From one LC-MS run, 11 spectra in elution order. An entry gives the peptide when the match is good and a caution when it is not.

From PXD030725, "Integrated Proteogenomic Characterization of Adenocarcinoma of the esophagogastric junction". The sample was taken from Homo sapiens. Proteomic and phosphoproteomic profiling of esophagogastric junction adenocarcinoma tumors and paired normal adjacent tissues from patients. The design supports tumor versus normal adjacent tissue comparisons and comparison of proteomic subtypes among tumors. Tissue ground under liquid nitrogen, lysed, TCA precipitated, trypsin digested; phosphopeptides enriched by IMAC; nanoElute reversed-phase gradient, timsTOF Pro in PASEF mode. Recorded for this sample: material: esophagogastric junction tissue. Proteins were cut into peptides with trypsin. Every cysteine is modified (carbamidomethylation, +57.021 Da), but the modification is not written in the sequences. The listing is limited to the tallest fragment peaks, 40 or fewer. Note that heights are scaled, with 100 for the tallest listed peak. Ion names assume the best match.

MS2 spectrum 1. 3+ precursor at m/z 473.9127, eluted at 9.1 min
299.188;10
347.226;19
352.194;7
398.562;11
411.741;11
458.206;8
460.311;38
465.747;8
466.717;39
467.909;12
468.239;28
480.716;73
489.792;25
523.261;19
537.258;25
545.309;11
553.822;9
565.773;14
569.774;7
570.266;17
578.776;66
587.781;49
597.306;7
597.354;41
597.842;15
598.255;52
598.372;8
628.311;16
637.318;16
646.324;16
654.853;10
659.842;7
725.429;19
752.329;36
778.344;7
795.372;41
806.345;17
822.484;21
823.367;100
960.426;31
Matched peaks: -
Suggested sequence: no peptide assigned

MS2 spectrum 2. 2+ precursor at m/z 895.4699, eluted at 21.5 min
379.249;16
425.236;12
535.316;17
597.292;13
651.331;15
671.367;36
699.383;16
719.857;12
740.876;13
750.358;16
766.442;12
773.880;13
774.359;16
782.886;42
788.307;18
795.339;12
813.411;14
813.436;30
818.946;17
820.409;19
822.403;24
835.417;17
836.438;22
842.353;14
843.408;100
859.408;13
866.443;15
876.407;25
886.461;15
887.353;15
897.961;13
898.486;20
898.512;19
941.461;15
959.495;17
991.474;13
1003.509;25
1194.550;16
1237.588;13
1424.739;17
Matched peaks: -
Suggested sequence: unknown

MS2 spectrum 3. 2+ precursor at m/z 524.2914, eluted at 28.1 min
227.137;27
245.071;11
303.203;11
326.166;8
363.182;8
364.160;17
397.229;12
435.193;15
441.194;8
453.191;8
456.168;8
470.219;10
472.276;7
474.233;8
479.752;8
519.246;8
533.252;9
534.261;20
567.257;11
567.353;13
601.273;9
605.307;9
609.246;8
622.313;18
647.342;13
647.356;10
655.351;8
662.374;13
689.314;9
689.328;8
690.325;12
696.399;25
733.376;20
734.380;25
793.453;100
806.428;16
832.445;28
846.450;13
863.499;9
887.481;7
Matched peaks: -
Suggested sequence: unassigned

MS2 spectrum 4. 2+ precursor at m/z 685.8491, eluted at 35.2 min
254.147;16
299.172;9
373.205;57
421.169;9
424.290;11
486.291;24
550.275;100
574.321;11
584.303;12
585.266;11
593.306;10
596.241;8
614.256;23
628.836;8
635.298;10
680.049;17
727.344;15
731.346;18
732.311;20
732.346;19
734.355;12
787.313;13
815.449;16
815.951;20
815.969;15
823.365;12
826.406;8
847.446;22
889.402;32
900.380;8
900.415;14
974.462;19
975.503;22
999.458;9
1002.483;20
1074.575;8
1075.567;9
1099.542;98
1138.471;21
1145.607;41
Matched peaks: y3 at 373.205; y4 at 486.291; y7 at 889.402; y8 at 1002.483; y9 at 1099.542; y9^2 at 550.275; b3-H2O at 254.147; PICQD internal at 614.256; PICQDI internal at 727.344
Suggested sequence: ATVPICQDIPEK
Match confidence: 90%
Alternatives: none
PTMs: only the fixed ones
Precursor mass error: -5.5 ppm
Bonds covered: 5 of 11

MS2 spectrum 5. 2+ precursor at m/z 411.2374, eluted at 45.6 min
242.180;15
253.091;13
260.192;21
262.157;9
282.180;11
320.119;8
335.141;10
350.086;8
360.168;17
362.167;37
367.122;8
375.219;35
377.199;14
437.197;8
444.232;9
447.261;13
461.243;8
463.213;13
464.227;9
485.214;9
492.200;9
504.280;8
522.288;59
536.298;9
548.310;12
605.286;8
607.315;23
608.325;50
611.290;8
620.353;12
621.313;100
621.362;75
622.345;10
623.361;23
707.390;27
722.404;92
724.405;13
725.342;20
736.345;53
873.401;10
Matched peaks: y2 at 260.192; y3 at 375.219; y4 at 522.288; y5 at 621.362; y6 at 722.404; b4 at 447.261; y4-H2O at 504.280; b3-H2O at 282.180; VFD internal at 362.167; TVFD internal at 463.213
Suggested sequence: VTVFDLK
Match confidence: 80%
Alternatives: other (prob. 20%)

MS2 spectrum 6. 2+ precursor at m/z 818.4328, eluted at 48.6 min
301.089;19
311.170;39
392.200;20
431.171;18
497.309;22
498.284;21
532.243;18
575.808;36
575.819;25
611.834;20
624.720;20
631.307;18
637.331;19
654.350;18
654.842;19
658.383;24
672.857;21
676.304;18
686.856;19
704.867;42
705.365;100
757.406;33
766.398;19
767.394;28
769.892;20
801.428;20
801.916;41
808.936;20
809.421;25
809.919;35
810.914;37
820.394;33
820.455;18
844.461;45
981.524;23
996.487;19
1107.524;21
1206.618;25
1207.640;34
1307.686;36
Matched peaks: -
Suggested sequence: unassigned

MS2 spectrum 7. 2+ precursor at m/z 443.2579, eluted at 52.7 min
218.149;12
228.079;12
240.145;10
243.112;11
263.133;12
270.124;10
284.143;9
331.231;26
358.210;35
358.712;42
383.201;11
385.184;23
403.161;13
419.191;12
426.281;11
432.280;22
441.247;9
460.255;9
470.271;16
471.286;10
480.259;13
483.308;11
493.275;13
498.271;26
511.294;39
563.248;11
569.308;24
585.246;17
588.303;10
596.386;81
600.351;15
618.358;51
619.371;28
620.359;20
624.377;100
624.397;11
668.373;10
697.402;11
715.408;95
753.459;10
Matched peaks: y2 at 218.149; y3 at 331.231; y4 at 432.280; y5 at 618.358; y6 at 715.408; y6^2 at 358.210; b6 at 668.373; y5-H2O at 600.351; y6-H2O at 697.402; PWT internal at 385.184; LPWT internal at 498.271; PWTLA internal at 569.308
Suggested sequence: GLPWTLAK
Match confidence: 90%
Alternatives: none
PTMs: none
Precursor mass error: -12.1 ppm
Bonds covered: 5 of 7

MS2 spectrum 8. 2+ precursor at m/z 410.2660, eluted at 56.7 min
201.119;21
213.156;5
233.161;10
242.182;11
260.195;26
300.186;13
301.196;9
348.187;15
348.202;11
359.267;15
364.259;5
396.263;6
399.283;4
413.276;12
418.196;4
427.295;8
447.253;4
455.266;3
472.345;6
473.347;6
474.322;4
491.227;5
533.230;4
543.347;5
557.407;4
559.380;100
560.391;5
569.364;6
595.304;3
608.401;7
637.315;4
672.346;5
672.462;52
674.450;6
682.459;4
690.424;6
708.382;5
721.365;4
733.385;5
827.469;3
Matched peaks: y2 at 260.195; y3 at 359.267; y4 at 472.345; y5 at 559.380; y6 at 672.462; b3 at 348.187; a2 at 233.161; ISLV internal at 413.276
Suggested sequence: FISLVLK
Match confidence: 85%
Alternatives: other (prob. 15%)
PTMs: none
Precursor mass error: -11.1 ppm
Bonds covered: 5 of 6

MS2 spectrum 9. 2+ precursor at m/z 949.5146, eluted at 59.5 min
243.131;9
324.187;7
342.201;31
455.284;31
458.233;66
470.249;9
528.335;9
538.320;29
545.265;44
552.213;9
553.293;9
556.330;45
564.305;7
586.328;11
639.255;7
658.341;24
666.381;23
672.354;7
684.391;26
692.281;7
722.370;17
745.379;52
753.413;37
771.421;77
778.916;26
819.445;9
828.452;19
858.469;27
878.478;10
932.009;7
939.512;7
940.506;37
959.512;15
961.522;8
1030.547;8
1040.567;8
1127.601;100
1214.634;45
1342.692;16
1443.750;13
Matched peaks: -
Suggested sequence: none found

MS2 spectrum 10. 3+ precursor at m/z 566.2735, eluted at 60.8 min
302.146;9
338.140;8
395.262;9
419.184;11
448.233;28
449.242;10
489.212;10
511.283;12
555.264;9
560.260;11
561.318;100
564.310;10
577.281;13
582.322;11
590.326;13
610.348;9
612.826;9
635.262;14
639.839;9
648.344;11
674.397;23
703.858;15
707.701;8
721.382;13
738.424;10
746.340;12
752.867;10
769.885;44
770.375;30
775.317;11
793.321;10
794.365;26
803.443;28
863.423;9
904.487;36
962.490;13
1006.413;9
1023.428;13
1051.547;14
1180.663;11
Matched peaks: -
Suggested sequence: not identified

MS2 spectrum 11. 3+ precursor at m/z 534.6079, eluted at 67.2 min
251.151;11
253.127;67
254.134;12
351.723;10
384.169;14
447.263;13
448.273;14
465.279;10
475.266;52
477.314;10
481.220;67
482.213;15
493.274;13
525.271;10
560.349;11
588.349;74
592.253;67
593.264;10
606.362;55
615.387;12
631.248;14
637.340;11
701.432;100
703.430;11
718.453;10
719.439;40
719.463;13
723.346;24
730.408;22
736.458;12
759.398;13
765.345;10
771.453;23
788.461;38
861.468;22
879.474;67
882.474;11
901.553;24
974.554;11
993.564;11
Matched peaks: -
Suggested sequence: no reliable match